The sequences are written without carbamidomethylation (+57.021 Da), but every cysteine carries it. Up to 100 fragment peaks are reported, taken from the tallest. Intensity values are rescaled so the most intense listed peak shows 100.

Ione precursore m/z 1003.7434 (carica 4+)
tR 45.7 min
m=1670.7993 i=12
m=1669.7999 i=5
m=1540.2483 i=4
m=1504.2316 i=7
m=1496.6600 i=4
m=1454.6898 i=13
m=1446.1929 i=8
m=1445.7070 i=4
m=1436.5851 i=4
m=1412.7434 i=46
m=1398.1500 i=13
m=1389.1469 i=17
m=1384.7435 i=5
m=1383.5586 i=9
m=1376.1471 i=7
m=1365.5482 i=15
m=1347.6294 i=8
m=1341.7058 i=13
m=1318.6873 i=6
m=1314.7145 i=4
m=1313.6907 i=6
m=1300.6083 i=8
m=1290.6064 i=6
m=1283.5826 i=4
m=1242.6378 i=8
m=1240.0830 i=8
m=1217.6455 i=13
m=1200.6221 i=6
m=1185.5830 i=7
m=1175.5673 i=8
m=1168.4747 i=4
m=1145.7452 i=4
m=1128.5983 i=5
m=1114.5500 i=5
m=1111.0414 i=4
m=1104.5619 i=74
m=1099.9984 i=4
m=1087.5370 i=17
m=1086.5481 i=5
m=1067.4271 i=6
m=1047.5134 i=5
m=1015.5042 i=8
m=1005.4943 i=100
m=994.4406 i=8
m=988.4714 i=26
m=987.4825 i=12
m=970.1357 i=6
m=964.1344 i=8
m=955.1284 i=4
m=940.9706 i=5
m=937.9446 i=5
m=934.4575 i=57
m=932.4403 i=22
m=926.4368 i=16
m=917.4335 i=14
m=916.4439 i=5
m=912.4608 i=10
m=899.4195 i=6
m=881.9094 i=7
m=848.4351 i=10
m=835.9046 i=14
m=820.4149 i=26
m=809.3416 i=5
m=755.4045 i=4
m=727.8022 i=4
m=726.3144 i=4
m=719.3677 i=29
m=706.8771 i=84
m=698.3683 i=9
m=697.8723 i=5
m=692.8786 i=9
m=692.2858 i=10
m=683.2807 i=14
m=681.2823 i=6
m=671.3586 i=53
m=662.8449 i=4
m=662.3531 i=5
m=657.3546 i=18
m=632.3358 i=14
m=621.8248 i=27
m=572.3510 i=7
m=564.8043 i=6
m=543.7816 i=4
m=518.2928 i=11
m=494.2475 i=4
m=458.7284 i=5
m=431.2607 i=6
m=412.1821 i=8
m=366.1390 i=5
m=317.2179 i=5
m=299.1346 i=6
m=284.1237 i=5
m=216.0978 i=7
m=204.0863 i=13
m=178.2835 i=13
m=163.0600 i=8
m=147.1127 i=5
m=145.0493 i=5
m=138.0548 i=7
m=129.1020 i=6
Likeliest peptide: VKSTRPGSSDINVAPGEQGPDQEETNTLVANTSNSNGLK (99%)
PTMs: none; Cleavages seen: 25 of 38; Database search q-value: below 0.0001; From protein: Proton-coupled zinc antiporter SLC30A1 (SLC30A1, Q9Y6M5); Precursor neutral mass: 4010.944 Da; Order taken from the database: V1-R5, P6-I11, G16-E17, P20-Q22, G37-L38
Ion assignments: y10 1005.4943, b14++ 706.8771, y11 1104.5619, y9 934.4575, b13++ 671.3586, b14 1412.7434, y7 719.3677, b12++ 621.8248, y8 820.4149, y10-NH3 988.4714, b27+++ 932.4403, b27-H2O++ 1389.1469, y11-NH3 1087.5370, y9-NH3 917.4335, y6 632.3358, b28++ 1454.6898, y12 1217.6455, b13 1341.7058, b27++ 1398.1500, y10-H2O 987.4825, y5 518.2928, b17++ 848.4351, b18++ 912.4608, b14-NH3++ 698.3683, b26++ 1347.6294, b24++ 1240.0830, y25++ 1300.6083, b23++ 1175.5673, b12 1242.6378, b28-NH3++ 1446.1929, int PGEQ 412.1821, b29++ 1504.2316, int TN 216.0978, b5 572.3510, y1-H2O 129.1020, b28+++ 970.1357, b25++ 1290.6064, y4 431.2607, y13 1318.6873, b11++ 564.8043, y12-NH3 1200.6221, y3 317.2179, y9-H2O++ 458.7284, b13-H2O++ 662.3531, y9-H2O 916.4439, y1 147.1127, int PGE 284.1237, b11 1128.5983, b14-H2O++ 697.8723, y11-H2O 1086.5481, a14 1384.7435, b19++ 940.9706, y11-H2O++ 543.7816, y10-H2O++ 494.2475, b15++ 755.4045, b13-NH3++ 662.8449, b22++ 1111.0414

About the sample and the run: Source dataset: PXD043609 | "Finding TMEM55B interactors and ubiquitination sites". The specimen is from Homo sapiens. Experimental condition: strain: U2OS; material: cells; genotype: overexpression of TMEM55B-GFP; extract: GFP immunoprecipitation, gel bands. Enzymatic digestion was performed using trypsin. MS instrument: Orbitrap Fusion Lumos | fragmentation: HCD.